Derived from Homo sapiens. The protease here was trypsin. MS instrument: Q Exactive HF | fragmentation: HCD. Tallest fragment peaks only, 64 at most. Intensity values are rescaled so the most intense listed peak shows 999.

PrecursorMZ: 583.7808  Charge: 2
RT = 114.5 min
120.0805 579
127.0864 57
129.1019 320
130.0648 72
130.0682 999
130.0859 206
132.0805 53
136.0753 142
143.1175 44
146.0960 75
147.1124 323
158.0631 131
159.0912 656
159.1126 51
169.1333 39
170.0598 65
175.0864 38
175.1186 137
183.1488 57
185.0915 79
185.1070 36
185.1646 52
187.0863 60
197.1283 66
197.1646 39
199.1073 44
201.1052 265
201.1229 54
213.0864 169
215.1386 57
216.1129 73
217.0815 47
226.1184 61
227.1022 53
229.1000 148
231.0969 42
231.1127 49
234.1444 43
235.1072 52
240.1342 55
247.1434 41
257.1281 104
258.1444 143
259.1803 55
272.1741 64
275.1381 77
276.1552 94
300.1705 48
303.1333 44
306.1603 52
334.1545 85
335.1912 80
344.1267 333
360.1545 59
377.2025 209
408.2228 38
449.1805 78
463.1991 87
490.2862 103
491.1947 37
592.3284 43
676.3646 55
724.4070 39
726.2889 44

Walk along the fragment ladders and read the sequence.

The uncharged mass of the precursor at m/z 583.7808 (2+) is 1165.547 Da.

y series from the C-terminal end, starting value H2O + H+ (19.018):
y1 147.1124: +128.0946 = K
y2 276.1552: +129.0428 = E
y3 377.2025: +101.0473 = T
y4 490.2862: +113.0837 = L/I
y5 676.3646: +186.0784 = W
Mass difference, last y ion to MH+: 490.19 = an unread stretch

In the b series, reading runs from the N-terminus and begins at a proton (1.007):
b1 158.0631: +157.0558 = M with the terminal +26.02
b2 229.1000: +71.0369 = A
b3 344.1267: +115.0267 = D
b4 491.1947: +147.0680 = F

The assignment is (+26.02)-MADFWLTEK, and calculation gives its mass as 1165.548 Da. Caveat: nothing in these steps tells L from I.

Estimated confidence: fairly high
Annotation:
y(1) +K 147.1124
y(2) +E 276.1552
y(3) +T 377.2025
y(4) +L 490.2862
y(5) +W 676.3646
b(1) +(+26.02)-M 158.0631
b(2) +A 229.1000
b(3) +D 344.1267
b(4) +F 491.1947
y(1)-H2O 129.1019
y(1)-NH3 130.0859
y(2)-H2O 258.1444
a(1) 130.0682
a(2) 201.1052
a(4) 463.1991
int. LT-H2O 197.1283
int. TE-H2O 213.0864
int. LT 215.1386
int. TE 231.0969
int. WL-CO 272.1741
int. WL 300.1705
int. FW-CO 306.1603
int. FW 334.1545
int. DFW 449.1805
F immonium 120.0805
W immonium 159.0912